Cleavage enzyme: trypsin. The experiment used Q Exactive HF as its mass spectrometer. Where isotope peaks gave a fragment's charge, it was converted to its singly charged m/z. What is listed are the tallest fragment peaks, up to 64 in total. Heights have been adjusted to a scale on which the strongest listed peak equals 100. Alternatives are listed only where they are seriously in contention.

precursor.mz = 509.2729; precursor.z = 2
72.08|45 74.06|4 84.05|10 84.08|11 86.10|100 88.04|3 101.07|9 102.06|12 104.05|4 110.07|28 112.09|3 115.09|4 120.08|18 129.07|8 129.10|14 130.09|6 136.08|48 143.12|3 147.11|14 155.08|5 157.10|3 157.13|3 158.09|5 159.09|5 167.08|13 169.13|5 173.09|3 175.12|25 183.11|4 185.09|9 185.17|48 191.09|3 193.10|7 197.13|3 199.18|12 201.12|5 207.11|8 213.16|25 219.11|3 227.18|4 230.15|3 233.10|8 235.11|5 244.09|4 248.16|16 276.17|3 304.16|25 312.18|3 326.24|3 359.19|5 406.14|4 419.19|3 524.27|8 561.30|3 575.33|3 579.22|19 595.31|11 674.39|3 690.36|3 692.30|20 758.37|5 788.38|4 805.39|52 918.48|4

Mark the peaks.
y1 +R at 175.12, y2 +E at 304.16, y3 +D at 419.19, y4 +C[Carbamidomethyl] at 579.22, y5 +I at 692.30, y6 +L at 805.39, y7 +I at 918.48, b2 +VI at 213.16, b3 +L at 326.24, y1-NH3 at 158.09, a2 at 185.17, int IL-CO at 199.18, int IL at 227.18, Imm-V at 72.08, Imm-E-H2O at 84.05, Imm-L/I at 86.10, Imm-D at 88.04, Imm-E at 102.06, Imm-R-NH3 at 112.09

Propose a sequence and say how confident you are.
VILIC[Carbamidomethyl]DER (near certain)

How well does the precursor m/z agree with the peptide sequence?
Referenced to the computed m/z of 509.2735, the error is -1.2 ppm.

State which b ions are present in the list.
b2 and b3.

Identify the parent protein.
Rhodocoxin reductase (thcD1, A0ABY3Z934), residues 33 to 40.

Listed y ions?
y1, y2, y3, y4, y5, y6 and y7.